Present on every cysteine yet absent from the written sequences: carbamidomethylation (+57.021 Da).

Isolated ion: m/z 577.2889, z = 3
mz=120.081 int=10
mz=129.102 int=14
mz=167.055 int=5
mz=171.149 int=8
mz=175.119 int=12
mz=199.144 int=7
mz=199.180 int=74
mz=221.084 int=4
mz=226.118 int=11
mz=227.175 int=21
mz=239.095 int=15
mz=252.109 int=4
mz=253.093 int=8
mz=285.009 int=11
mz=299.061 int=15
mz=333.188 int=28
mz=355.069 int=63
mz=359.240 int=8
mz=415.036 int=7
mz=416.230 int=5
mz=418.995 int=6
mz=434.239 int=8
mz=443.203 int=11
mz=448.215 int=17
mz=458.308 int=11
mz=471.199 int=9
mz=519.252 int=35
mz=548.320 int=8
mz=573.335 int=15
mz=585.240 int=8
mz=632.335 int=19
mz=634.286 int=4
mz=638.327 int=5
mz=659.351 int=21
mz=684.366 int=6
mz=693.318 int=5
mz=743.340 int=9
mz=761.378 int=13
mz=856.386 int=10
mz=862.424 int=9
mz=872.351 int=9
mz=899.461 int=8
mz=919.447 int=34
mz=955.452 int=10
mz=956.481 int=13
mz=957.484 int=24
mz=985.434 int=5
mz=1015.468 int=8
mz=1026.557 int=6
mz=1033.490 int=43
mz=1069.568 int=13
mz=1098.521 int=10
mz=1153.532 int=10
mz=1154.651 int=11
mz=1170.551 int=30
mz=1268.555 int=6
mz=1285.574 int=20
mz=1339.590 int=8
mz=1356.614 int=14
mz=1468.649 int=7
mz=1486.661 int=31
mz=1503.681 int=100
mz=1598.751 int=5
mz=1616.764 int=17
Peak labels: 175.119 -> y1 +R, 333.188 -> y3 +SA, 448.215 -> y4 +D, 519.252 -> y5 +A, 632.335 -> y6 +I, 761.378 -> y7 +E, 862.424 -> y8 +T, 919.447 -> y9 +G, 1033.490 -> y10 +N, 1170.551 -> y11 +H, 1285.574 -> y12 +D, 1356.614 -> y13 +A, 1503.681 -> y14 +F, 1616.764 -> y15 +I, 227.175 -> b2 +II, 1098.521 -> b10, 1153.532 -> y11-NH3, 1268.555 -> y12-NH3, 634.286 -> y12-H2O(2+), 1339.590 -> y13-NH3, 1486.661 -> y14-NH3, 743.340 -> y14-H2O(2+), 1598.751 -> y15-H2O, 199.180 -> a2, 252.109 -> internal-HN, 253.093 -> internal-DH, 471.199 -> internal-FADH, 120.081 -> F immonium
Sequence: IIFADHNGTEIADSAR
Assignment confidence: 99%
Monoisotopic mass: 1728.8431 Da; Explained intensity: 60%; Protein match: Putative sensor protein (NVIE_001950, A0A060HFL5); Residues whose order the peaks leave open: S14-A15

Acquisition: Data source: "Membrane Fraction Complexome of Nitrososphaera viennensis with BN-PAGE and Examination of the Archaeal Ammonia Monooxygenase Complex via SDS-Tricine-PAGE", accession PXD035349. Sample origin: Nitrososphaera viennensis EN76. Sample conditions: strain: EN76; material: membrane fraction; medium: freshwater medium with ammonium chloride and pyruvate; setting: continuous bioreactor culture; extract: n-dodecyl-beta-D-maltoside solubilised membrane proteins, gel bands. Digested with trypsin. Run on Q Exactive HF. These are deconvoluted peaks, so an ion of higher charge, the precursor included, can appear at its 1+ m/z.